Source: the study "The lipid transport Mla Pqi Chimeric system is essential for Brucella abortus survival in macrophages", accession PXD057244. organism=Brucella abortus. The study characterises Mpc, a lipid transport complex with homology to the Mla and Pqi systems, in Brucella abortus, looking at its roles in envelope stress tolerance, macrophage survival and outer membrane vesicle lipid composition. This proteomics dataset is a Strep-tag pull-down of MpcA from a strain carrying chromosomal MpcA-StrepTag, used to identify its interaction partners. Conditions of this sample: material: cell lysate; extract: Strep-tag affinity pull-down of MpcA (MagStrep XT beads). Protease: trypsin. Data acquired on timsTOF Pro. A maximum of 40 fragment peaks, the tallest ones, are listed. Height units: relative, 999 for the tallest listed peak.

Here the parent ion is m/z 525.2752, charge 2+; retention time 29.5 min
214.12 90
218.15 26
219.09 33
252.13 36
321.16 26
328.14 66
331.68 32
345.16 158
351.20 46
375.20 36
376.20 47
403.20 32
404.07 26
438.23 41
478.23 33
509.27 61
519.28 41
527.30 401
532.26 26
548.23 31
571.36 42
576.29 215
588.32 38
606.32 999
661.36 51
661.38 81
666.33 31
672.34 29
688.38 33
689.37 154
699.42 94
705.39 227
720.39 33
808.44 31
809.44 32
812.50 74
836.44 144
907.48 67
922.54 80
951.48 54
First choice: VNMVPASFGK
Confidence: 99%
PTMs: none; Theoretical neutral mass: 1048.5376 Da; Matched intensity: 50%; Protein: Hypothetical CobW (BruAb1_1308, Q57CJ1); Residues: 208-217; Taxon: Brucella abortus; Measured neutral mass: 1048.536 Da; Order taken from the database: V1-N2, F8-K10
Marked peaks:
b2	214.12
b3-NH3	328.14
b3	345.16
y3	351.20
PASF internal	403.20
y4	438.23
y5	509.27
y6-H2O	588.32
y6	606.32
y7	705.39
y8	836.44